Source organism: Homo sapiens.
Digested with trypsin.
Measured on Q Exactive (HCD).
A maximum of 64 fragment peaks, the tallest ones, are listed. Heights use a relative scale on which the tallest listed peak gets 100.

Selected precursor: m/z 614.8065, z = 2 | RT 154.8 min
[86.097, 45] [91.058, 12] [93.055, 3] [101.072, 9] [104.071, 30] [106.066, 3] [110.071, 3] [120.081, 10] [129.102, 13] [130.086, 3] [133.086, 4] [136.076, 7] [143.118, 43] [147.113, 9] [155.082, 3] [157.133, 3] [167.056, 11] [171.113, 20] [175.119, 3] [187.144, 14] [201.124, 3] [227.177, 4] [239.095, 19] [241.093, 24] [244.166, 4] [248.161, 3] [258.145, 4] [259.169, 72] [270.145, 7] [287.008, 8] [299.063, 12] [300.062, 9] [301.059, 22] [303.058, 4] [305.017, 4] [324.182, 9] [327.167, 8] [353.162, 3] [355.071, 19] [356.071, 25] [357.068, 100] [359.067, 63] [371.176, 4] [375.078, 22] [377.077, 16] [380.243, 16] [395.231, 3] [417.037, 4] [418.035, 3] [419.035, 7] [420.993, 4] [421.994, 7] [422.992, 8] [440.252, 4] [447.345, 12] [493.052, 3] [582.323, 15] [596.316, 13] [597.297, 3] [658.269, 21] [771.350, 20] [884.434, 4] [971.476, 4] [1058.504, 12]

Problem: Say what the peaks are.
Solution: 86.097 is immonium L/I, 143.118 is a2, 658.269 is y5, 771.350 is y6, 171.113 is b2, 129.102 is y1-H2O, 1058.504 is y9, 120.081 is immonium F, 147.113 is y1, 327.167 is b4-H2O, 884.434 is y7, 258.145 is b3, 440.252 is b5-H2O, 971.476 is y8, 395.231 is y3, 130.086 is y1-NH3, 248.161 is y2

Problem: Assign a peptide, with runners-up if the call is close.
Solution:
1. GLSSLLC[Methylthio]NFTK | 99%